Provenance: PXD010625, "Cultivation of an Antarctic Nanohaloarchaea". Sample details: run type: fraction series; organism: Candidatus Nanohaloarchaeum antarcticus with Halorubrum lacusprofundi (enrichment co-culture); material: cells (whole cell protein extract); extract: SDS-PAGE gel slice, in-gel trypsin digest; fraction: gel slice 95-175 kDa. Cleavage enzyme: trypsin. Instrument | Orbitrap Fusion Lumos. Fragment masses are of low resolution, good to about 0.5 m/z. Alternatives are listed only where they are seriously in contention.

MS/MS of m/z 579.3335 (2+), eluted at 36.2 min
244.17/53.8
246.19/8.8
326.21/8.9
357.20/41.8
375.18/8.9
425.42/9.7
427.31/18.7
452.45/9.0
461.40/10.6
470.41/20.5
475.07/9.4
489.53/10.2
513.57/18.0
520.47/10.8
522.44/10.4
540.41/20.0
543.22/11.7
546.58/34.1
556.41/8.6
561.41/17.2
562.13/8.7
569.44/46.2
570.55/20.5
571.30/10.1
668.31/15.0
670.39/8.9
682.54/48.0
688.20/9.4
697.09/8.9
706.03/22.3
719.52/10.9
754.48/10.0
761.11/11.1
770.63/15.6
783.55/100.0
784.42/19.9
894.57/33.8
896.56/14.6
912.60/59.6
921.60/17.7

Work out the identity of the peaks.
244.17 -> y2, 357.20 -> y3, 470.41 -> y4, 569.44 -> y5, 682.54 -> y6, 783.55 -> y7, 912.60 -> y8, 522.44 -> y9²⁺, 246.19 -> b3, 375.18 -> b4, 670.39 -> b7-H2O, 896.56 -> b9-H2O, 784.42 -> y7 13C

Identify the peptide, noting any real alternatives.
GGMETLVLLPK
P(correct): 99%

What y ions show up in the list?
y2, y3, y4, y5, y6, y7, y8 and y9.

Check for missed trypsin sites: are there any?
No missed sites.

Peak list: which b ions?
b3 and b4.